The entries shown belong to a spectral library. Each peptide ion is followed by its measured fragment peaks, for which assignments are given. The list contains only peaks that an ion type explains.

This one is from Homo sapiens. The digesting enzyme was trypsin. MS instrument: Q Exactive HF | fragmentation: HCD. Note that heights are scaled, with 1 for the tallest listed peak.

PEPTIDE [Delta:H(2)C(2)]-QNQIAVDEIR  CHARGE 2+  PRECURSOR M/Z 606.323
943.518, 0.147 y8;
926.491, 0.145 y8-NH3;
815.460, 0.349 y7;
702.376, 1.000 y6;
631.339, 0.347 y5;
532.271, 0.222 y4;
515.244, 0.054 y4-NH3;
417.245, 0.325 y3;
415.182, 0.074 internal AVDE;
397.182, 0.134 b3;
380.155, 0.206 b3-NH3;
344.145, 0.043 internal VDE;
288.203, 0.452 y2;
286.140, 0.050 internal AVD;
271.176, 0.123 y2-NH3;
269.124, 0.447 b2;
252.097, 0.469 b2-NH3;
245.076, 0.111 internal DE;
243.108, 0.065 internal NQ;
241.129, 0.097 a2;
215.102, 0.046 internal VD;
175.118, 0.481 y1;
171.112, 0.046 internal AV;
158.092, 0.152 y1-NH3;
155.081, 0.186 b1;
127.086, 0.254 a1
Chance of being right: 90%

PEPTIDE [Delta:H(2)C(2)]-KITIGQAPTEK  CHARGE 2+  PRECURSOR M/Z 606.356
1057.587, 0.074 y10;
944.499, 0.305 y9;
843.455, 0.155 y8;
738.448, 0.112 b7;
730.369, 0.216 y7;
721.423, 0.085 b7-NH3;
667.413, 0.095 b6;
650.385, 0.122 b6-NH3;
597.841, 0.091 precursor-NH3++;
545.290, 0.202 y5;
474.254, 0.722 y4;
456.244, 0.121 y4-H2O;
377.202, 0.110 y3;
359.191, 0.127 y3-H2O;
328.150, 0.090 internal PTE;
310.140, 0.122 internal PTE-H2O;
276.155, 0.117 y2;
268.202, 0.149 b2;
258.145, 0.246 y2-H2O;
257.124, 0.070 internal GQA;
250.191, 0.077 b2-H2O;
240.207, 0.174 a2;
231.097, 0.071 internal TE;
199.107, 0.088 internal PT;
181.097, 0.116 internal PT-H2O;
155.117, 1.000 b1;
147.112, 0.329 y1;
130.086, 0.195 y1-NH3;
129.102, 0.425 y1-H2O;
127.123, 0.526 a1
Chance of being right: 90%

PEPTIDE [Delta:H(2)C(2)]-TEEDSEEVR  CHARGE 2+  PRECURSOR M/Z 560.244
992.413, 0.133 y8;
974.403, 0.069 y8-H2O;
863.371, 0.610 y7;
845.360, 0.181 y7-H2O;
734.329, 0.494 y6;
619.303, 0.547 y5;
551.241, 0.155 precursor-H2O++;
532.271, 0.134 y4;
461.151, 0.068 internal EEDS;
403.229, 0.189 y3;
346.123, 0.066 internal SEE;
332.108, 0.075 internal EDS;
314.098, 0.065 internal EDS-H2O;
274.187, 0.434 y2;
259.092, 0.113 internal EE;
257.160, 0.191 y2-NH3;
257.113, 0.330 b2;
241.081, 0.118 internal EE-H2O;
231.097, 0.086 internal EE-CO;
229.118, 0.662 a2;
217.081, 0.086 internal SE;
175.118, 1.000 y1;
158.092, 0.425 y1-NH3;
128.070, 0.194 b1
Chance of being right: 85%